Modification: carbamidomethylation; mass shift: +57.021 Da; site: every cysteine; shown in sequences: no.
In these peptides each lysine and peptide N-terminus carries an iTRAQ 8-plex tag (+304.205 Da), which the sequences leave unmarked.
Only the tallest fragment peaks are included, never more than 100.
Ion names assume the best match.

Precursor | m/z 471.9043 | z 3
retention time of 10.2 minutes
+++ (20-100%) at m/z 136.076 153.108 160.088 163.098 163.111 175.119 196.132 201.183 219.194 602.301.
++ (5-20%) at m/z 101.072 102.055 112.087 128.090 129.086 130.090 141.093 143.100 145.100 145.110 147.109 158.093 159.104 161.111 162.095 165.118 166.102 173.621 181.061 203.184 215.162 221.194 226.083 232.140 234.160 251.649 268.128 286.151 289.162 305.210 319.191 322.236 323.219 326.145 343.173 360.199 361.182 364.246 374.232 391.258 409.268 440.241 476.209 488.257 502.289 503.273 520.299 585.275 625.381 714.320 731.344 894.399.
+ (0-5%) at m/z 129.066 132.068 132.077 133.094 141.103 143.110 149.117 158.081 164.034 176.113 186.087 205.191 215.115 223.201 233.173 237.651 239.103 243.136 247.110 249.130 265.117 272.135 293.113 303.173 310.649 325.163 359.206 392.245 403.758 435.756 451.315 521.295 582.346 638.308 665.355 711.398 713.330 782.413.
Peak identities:
| m/z | ion |
|---|---|
| 101.072 | imm Q |
| 102.055 | imm E |
| 112.087 | imm R-17 |
| 136.076 | imm Y |
| 158.093 | y1-17 |
| 175.119 | y1 |
| 286.151 | y2-17 |
| 305.210 | cleaved tag |
| 343.173 | y3-17 |
| 360.199 | y3 |
| 364.246 | a1 |
| 392.245 | b1 |
| 488.257 | y4 |
| 502.289 | b2-18 |
| 503.273 | b2-17 |
| 520.299 | b2 |
| 585.275 | y5-17 |
| 602.301 | y5 |
| 665.355 | b3-18 |
| 713.330 | y6-18 |
| 714.320 | y6-17 |
| 731.344 | y6 |
| 894.399 | y7 |
Best candidate: SQYENQGQR, probability 0.99
Modifications: only the fixed ones | Molecular formula: C51[13C]7H92N19[15N]O21 | Calculated mass: 1412.6951 Da | Explained intensity: 33% | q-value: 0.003 | Protein match: DUF2252 domain-containing protein (MAE_02200, B0JM25) | Species: Microcystis aeruginosa

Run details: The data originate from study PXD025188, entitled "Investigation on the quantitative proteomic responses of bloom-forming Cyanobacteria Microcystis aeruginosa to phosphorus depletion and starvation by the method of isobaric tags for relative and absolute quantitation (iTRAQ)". Species: Microcystis aeruginosa. Conditions of this sample: strain: FACHB-905; material: cells; medium: BG-11 with varied phosphorus; time: 7 days; mixed conditions: phosphorus 5.4 mg/L (2 replicates), 0.054 mg/L (3 replicates), 0 mg/L (3 replicates); fraction: SCX fraction 7. The protease here was trypsin. Fragment spectra were generated by HCD and measured on Q Exactive HF.